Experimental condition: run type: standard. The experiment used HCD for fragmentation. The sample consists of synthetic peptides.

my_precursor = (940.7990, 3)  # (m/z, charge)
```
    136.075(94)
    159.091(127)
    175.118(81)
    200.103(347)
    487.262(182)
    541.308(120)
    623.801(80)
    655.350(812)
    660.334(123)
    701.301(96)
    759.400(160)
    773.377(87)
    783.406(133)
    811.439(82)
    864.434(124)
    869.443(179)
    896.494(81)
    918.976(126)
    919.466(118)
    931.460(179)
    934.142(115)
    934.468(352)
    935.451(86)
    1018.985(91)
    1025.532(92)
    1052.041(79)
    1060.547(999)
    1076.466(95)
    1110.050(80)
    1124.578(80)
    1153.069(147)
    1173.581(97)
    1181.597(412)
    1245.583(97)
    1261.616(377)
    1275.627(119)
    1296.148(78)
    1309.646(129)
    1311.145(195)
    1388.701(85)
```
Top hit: AQVC[Carbamidomethyl]GGQPWVTVLDPLSGHTGREAER, 90%
Modified residues: carbamidomethylation on C4 | Explained intensity: 49% | Cleavages seen: 11 of 25 | Order not fixed by the main ion series: A1-Q2, P8-W9, T11-D14, P15-G21, R22-E25
What each peak is:
```
    136.075(94) <unknown>
    159.091(127) <W immonium>
    175.118(81) <y1>
    200.103(347) <b2>
    487.262(182) <unknown>
    541.308(120) <unknown>
    623.801(80) <unknown>
    655.350(812) <unknown>
    660.334(123) <y5>
    701.301(96) <b7>
    759.400(160) <unknown>
    773.377(87) <unknown>
    783.406(133) <unknown>
    811.439(82) <unknown>
    864.434(124) <unknown>
    869.443(179) <y16^2>
    896.494(81) <unknown>
    918.976(126) <y17^2>
    919.466(118) <unknown>
    931.460(179) <unknown>
    934.142(115) <unknown>
    934.468(352) <unknown>
    935.451(86) <unknown>
    1018.985(91) <unknown>
    1025.532(92) <unknown>
    1052.041(79) <y19-NH3^2>
    1060.547(999) <y19^2>
    1076.466(95) <unknown>
    1110.050(80) <unknown>
    1124.578(80) <y20^2>
    1153.069(147) <y21^2>
    1173.581(97) <unknown>
    1181.597(412) <y22^2>
    1245.583(97) <unknown>
    1261.616(377) <y23^2>
    1275.627(119) <unknown>
    1296.148(78) <unknown>
    1309.646(129) <y12>
    1311.145(195) <y24^2>
    1388.701(85) <unknown>
```
Probably co-isolated: VRAVDPDSGYNAWLSYELQPAPGSAR, charge 3, m/z 940.46; its peaks: y5 (487.262), b5 (541.308), y7 (655.350), y8 (783.406), y9 (896.494), y10 (1025.532), b12 (1245.583), y12 (1275.627)